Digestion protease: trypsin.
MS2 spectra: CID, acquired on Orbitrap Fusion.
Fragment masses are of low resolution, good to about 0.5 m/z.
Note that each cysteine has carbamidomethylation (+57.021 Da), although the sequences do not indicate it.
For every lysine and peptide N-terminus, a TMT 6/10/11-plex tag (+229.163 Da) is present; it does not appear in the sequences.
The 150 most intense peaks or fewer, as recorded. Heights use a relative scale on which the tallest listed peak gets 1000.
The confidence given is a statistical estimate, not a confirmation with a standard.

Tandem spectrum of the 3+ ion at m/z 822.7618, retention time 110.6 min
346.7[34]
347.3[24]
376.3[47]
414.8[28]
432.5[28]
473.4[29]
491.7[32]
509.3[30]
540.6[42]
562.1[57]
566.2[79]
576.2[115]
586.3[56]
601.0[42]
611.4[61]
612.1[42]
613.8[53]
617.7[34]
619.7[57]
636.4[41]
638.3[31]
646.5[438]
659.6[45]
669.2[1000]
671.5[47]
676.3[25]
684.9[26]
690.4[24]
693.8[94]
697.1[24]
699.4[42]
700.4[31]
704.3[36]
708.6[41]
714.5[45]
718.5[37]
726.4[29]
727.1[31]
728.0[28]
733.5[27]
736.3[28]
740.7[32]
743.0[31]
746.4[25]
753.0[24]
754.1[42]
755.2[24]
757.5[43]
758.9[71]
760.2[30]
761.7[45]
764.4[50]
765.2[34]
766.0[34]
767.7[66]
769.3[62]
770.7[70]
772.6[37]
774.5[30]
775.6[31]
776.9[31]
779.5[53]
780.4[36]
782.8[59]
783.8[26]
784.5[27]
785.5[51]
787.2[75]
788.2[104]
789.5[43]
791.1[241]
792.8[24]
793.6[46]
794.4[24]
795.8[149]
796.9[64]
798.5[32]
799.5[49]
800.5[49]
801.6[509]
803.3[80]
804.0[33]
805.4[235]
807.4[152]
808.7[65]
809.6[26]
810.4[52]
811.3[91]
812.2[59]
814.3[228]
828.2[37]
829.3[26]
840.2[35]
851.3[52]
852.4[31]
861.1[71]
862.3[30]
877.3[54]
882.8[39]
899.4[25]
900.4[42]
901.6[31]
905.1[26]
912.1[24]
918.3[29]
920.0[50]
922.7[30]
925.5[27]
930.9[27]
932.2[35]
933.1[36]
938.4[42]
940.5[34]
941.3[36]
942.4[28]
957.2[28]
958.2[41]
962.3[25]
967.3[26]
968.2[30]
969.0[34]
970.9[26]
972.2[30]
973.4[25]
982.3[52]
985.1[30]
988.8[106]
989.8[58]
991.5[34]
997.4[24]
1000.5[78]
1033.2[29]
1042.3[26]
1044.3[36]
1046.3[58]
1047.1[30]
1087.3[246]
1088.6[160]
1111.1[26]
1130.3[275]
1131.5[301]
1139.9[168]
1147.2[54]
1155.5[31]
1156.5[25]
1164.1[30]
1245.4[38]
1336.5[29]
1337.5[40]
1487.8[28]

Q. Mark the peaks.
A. 586.3: y5, 1130.3: y10, 699.4: b4, 925.5: b6, 576.2: b9++, 669.2: b11++

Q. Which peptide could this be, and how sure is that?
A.
1. RALEEPGPAADPTAFQGPWAR	0.99